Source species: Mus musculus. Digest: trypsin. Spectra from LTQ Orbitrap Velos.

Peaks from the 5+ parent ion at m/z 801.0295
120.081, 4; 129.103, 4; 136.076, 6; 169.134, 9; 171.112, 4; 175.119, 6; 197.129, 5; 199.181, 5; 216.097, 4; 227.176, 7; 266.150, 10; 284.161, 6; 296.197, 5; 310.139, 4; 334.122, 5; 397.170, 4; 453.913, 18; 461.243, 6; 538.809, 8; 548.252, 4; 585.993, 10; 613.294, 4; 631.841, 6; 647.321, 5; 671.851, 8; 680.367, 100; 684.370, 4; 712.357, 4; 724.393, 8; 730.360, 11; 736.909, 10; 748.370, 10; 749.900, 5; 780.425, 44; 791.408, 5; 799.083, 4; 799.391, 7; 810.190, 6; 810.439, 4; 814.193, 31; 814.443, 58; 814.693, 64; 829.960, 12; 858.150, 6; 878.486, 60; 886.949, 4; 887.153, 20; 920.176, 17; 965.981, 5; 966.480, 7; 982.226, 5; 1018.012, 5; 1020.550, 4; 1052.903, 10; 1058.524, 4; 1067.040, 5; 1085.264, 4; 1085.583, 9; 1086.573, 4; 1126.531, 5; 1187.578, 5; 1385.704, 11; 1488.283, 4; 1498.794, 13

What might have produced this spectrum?
VTIM(ox)WTPPDSVVSGYRVEVLPVSLPGEHGQRLPVNR, high, 99%

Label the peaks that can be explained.
136.076 (Imm-Y), 169.134 (int PV-28), 175.119 (y1), 197.129 (int PV), 266.150 (int PVS-18), 284.161 (int PVS), 296.197 (b3-18), 310.139 (int PPD), 334.122 (int M(ox)W), 397.170 (int PPDS), 453.913 (y12^3+), 461.243 (b4), 538.809 (y9^2+), 548.252 (int TIM(ox)W), 585.993 (y16^3+), 631.841 (y11^2+), 647.321 (b5), 671.851 (y12-17^2+), 680.367 (y12^2+), 684.370 (b6-64), 730.360 (b6-18), 736.909 (y13^2+), 748.370 (b6), 780.425 (y14^2+), 829.960 (y15^2+), 858.150 (y23^3+), 878.486 (y16^2+), 887.153 (y24^3+), 920.176 (y25^3+), 1020.550 (y28^3+), 1052.903 (y29^3+), 1058.524 (b19-17^2+), 1067.040 (b19^2+), 1085.264 (y30^3+), 1126.531 (b10-18)